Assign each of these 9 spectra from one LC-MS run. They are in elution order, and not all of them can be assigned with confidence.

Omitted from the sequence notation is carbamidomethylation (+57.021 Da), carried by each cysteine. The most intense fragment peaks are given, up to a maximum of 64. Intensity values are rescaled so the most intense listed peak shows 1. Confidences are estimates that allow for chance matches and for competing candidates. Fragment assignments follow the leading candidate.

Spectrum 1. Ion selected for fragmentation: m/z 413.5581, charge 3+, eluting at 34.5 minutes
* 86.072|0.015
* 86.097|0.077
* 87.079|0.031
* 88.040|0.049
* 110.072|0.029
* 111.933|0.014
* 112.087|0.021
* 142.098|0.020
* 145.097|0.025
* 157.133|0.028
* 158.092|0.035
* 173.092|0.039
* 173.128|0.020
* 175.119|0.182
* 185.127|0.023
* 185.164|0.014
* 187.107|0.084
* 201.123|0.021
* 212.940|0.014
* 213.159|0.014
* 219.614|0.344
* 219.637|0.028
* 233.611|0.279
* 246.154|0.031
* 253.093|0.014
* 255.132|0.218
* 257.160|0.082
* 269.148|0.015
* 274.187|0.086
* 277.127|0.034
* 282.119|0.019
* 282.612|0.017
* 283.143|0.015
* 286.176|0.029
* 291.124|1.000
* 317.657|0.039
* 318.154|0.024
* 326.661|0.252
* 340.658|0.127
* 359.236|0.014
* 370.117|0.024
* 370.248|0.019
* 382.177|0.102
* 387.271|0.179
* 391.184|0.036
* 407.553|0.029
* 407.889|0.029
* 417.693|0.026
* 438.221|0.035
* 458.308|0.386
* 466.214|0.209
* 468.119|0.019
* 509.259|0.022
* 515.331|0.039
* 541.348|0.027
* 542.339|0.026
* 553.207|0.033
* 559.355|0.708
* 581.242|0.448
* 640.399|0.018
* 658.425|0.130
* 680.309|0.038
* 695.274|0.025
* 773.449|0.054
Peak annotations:
| m/z | ion |
|---|---|
| 175.119 | y1 +R |
| 274.187 | y2 +V |
| 387.271 | y3 +I |
| 458.308 | y4 +A |
| 559.355 | y5 +T |
| 658.425 | y6 +V |
| 773.449 | y7 +D |
| 466.214 | b4 |
| 233.611 | b4²⁺ |
| 581.242 | b5 +D |
| 291.124 | b5²⁺ |
| 680.309 | b6 +V |
| 340.658 | b6²⁺ |
| 391.184 | b7²⁺ +T |
| 158.092 | y1-NH3 |
| 257.160 | y2-NH3 |
| 370.248 | y3-NH3 |
| 541.348 | y5-H2O |
| 282.119 | b5-H2O²⁺ |
| 282.612 | b5-NH3²⁺ |
| 382.177 | b7-H2O²⁺ |
| 417.693 | b8-H2O²⁺ |
| 88.040 | a1 |
| 438.221 | a4 |
| 407.553 | precursor-H2O³⁺ |
| 145.097 | internal-TA-CO |
| 157.133 | internal-AI-CO |
| 173.092 | internal-TA |
| 173.128 | internal-VT-CO |
| 185.127 | internal-AI |
| 185.164 | internal-IV-CO |
| 201.123 | internal-VT |
| 213.159 | internal-IV |
| 253.093 | internal-HD |
| 286.176 | internal-TAI |
| 86.097 | imm L/I |
| 110.072 | imm H |
| 112.087 | imm R-NH3 |
| 407.889 | precursor-H2O³⁺ isotope |
Potential peptides:
#1 DRGHDVTAIVR | secure, 99%

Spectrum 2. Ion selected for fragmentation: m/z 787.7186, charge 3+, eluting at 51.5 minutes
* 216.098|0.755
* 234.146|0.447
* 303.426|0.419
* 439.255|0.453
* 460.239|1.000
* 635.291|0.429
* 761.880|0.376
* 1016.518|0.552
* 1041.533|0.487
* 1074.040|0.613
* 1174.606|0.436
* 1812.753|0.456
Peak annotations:
| m/z | ion |
|---|---|
| 234.146 | y2 +SK |
| 460.239 | y4 +PE |
| 216.098 | b2 +SQ |
Potential peptides:
#1 SQDAFLQM[Oxidation]KEDKVDIHPESK | uncertain, 60%

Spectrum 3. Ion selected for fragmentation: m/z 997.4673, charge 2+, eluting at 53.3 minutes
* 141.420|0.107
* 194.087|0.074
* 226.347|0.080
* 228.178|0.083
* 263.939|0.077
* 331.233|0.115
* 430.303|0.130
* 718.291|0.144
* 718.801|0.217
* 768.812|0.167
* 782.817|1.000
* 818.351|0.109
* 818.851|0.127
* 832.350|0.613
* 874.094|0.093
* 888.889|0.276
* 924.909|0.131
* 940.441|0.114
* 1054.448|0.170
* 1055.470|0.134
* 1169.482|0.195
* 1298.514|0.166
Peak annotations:
| m/z | ion |
|---|---|
| 331.233 | y3 +IAK |
| 430.303 | y4 +V |
| 1054.448 | b8 |
| 1169.482 | b9 +D |
| 1298.514 | b10 +E |
| 718.291 | b11²⁺ +H |
| 782.817 | b12²⁺ +E |
| 832.350 | b13²⁺ +V |
| 888.889 | b14²⁺ +I |
Potential peptides:
#1 YRDNNYLDDEHEVIAK | probable, 90%

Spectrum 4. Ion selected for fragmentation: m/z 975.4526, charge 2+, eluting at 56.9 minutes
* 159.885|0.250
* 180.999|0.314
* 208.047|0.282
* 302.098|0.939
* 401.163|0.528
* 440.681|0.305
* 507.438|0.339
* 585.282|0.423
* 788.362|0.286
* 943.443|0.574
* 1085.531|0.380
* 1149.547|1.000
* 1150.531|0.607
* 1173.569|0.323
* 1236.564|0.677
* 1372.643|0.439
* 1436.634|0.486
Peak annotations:
| m/z | ion |
|---|---|
| 1149.547 | y10 |
| 1236.564 | y11 +S |
| 1436.634 | y13 +AE |
| 302.098 | b3 +DGE |
| 401.163 | b4 +V |
| 585.282 | b6 +LA |
| 1085.531 | y10-CH4SO |
| 1372.643 | y13-CH4SO |
| 943.443 | precursor-CH4SO²⁺ |
Potential peptides:
#1 DGEVLAESPVTAKDDM[Oxidation]EK | probable, 90%

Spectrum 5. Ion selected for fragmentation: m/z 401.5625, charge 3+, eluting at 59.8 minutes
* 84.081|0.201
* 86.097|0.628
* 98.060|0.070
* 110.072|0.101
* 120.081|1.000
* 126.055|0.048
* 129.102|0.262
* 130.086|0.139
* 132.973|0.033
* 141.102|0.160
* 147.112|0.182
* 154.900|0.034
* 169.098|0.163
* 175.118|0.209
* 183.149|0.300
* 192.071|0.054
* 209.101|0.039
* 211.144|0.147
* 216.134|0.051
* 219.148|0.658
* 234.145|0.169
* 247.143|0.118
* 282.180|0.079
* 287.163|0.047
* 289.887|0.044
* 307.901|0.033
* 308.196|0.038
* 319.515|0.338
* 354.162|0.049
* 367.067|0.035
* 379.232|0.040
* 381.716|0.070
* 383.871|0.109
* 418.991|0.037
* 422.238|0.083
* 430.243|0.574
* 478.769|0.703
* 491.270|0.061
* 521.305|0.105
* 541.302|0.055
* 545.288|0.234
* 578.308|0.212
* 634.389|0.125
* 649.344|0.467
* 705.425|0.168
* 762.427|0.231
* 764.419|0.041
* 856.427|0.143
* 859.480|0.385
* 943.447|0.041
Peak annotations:
| m/z | ion |
|---|---|
| 175.118 | y1 +R |
| 491.270 | y4 +GMK |
| 578.308 | y5 +S |
| 649.344 | y6 +A |
| 762.427 | y7 +L |
| 381.716 | y7²⁺ |
| 859.480 | y8 +P |
| 430.243 | y8²⁺ |
| 287.163 | y8³⁺ |
| 478.769 | y9²⁺ +P |
| 319.515 | y9³⁺ |
| 247.143 | b2 +VF |
| 219.148 | a2 |
| 183.149 | internal-PL-CO |
| 211.144 | internal-PL |
| 282.180 | internal-PLA |
| 308.196 | internal-PPL |
| 379.232 | internal-PPLA |
| 84.081 | imm K-NH3 |
| 86.097 | imm L/I |
| 120.081 | imm F |
Potential peptides:
#1 VFPPLASGMKR | secure, 99%

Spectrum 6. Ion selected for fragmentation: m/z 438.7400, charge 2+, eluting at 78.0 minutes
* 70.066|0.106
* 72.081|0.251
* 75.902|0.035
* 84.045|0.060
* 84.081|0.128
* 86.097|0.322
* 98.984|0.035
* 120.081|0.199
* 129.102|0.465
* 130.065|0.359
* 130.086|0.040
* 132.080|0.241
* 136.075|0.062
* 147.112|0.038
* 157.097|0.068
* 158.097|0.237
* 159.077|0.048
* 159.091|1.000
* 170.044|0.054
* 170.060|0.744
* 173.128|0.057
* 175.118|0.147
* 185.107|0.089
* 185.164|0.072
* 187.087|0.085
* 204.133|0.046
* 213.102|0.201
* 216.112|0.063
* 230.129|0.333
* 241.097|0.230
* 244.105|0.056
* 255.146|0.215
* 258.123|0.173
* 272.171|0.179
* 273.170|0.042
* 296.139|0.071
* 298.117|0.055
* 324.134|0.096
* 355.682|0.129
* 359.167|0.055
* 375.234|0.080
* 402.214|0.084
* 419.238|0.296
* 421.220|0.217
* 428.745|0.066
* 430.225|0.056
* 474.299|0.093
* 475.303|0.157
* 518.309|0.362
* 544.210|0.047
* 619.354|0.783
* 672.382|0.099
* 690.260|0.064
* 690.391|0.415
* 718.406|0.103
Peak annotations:
| m/z | ion |
|---|---|
| 175.118 | y1 +R |
| 272.171 | y2 +P |
| 419.238 | y3 +F |
| 518.309 | y4 +V |
| 619.354 | y5 +T |
| 690.391 | y6 +A |
| 258.123 | b2 +WA |
| 359.167 | b3 +T |
| 255.146 | y2-NH3 |
| 402.214 | y3-NH3 |
| 672.382 | y6-H2O |
| 230.129 | a2 |
| 430.225 | precursor-NH3²⁺ |
| 70.066 | imm P |
| 72.081 | imm V |
| 120.081 | imm F |
| 159.091 | imm W |
Potential peptides:
#1 WATVFPR | secure, 99%

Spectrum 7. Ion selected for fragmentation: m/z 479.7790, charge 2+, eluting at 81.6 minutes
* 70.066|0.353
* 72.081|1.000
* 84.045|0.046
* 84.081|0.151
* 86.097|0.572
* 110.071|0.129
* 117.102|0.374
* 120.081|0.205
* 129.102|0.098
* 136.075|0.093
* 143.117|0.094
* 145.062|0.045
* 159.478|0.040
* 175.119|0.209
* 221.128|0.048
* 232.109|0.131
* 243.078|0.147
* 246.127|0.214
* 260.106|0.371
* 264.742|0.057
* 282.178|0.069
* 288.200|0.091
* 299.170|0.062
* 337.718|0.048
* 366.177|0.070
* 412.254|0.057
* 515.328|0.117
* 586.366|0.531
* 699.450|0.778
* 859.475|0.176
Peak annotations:
| m/z | ion |
|---|---|
| 175.119 | y1 +R |
| 288.200 | y2 +I |
| 515.328 | y4 +NI |
| 586.366 | y5 +A |
| 699.450 | y6 +L |
| 859.475 | y7 +C |
| 260.106 | b2 +VC |
| 232.109 | a2 |
| 299.170 | internal-LAN |
| 412.254 | internal-LANI |
| 72.081 | imm V |
| 86.097 | imm L/I |
Potential peptides:
#1 VCLANIIR | secure, 99%

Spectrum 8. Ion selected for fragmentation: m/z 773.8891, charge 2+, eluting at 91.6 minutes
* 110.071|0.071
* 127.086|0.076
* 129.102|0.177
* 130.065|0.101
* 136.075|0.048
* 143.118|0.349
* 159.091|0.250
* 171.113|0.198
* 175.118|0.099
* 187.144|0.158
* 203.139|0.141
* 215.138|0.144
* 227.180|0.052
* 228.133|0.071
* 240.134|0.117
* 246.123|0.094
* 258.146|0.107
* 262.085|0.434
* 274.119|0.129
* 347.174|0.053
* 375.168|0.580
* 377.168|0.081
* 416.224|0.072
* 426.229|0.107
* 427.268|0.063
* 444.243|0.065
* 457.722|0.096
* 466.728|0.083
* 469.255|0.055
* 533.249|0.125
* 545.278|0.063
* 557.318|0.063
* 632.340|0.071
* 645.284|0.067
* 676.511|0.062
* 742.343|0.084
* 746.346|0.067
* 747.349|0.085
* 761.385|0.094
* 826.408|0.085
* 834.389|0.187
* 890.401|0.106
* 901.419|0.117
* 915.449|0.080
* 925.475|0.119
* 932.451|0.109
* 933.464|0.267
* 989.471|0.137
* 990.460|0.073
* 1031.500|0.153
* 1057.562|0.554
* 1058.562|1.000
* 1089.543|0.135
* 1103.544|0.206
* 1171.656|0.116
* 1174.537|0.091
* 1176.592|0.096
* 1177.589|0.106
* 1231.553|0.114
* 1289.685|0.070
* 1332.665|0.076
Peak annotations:
| m/z | ion |
|---|---|
| 203.139 | y2 +LA |
| 1103.544 | y10 |
| 171.113 | b2 +AV |
| 258.146 | b3 +S |
| 545.278 | b5 +WT |
| 1231.553 | b11 |
| 240.134 | b3-H2O |
| 143.118 | a2 |
| 159.091 | imm W |
Potential peptides:
#1 AVSWTEDEKANLLA | probable, 90%

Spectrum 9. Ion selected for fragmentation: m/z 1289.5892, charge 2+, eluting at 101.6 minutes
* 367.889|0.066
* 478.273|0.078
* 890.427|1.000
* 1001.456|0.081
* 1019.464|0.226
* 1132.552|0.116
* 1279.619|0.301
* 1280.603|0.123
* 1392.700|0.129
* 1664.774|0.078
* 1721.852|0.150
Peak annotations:
| m/z | ion |
|---|---|
| 478.273 | y4 |
| 890.427 | y8 |
| 1019.464 | y9 +E |
| 1132.552 | y10 +L |
| 1279.619 | y11 +F |
| 1392.700 | y12 +I |
| 1721.852 | y16 |
| 1001.456 | y9-H2O |
Potential peptides:
#1 TSEYAASM[Oxidation]GGSQIFLEPGEEMTVK | probable, 90%

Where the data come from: The biological material was derived from Bacillus atrophaeus ATCC 9372. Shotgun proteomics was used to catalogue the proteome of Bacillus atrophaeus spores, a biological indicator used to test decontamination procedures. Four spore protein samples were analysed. Sample conditions: strain: ATCC 9372; material: spores; extract: SDS-PAGE single band, trypsin digest. Digestion was done with trypsin. Source instrument: Q Exactive HF.